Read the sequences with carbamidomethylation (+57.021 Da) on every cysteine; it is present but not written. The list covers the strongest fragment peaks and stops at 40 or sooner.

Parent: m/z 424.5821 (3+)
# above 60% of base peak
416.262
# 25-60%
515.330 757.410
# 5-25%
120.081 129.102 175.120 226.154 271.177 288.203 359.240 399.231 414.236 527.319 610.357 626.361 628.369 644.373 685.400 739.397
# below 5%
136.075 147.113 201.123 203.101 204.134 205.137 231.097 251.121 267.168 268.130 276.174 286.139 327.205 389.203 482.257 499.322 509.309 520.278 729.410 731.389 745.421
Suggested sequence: KPTSITEVGAIR (prob. 99%)
Formula: C55H98N16O18
Theoretical neutral mass: 1270.7245 Da
Matched intensity: 87%
Bond coverage: 10 of 11
From protein: Myosin-IA (LOC113498484, A0A7E5W113)
Location: 876-887
Organism: Trichoplusia ni
Neutral mass: 1270.724 Da
Order not shown by the fragments: K1-P2
Fragment matches: y1 at 175.120 | y2 at 288.203 | y3 at 359.240 | y4 at 416.262 | y5 at 515.330 | y6 at 644.373 | y7 at 745.421 | b2 at 226.154 | b3 at 327.205 | b4 at 414.236 | b5 at 527.319 | b6 at 628.369 | b7 at 757.410 | y2-NH3 at 271.177 | y4-NH3 at 399.231 | y6-H2O at 626.361 | b5-H2O at 509.309 | b6-H2O at 610.357 | b7-H2O at 739.397 | a5 at 499.322 | a7 at 729.410 | int(SI) at 201.123 | int(TE-CO) at 203.101 | int(TE) at 231.097 | int(PTS-H2O) at 268.130 | int(PTS) at 286.139

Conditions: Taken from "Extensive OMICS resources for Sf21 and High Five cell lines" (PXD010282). Species listed for the study: Spodoptera frugiperda and Trichoplusia ni. The protein sample was treated with trypsin for digestion. Fragment m/z values are singly charged equivalents where a charge could be assigned, and as recorded otherwise.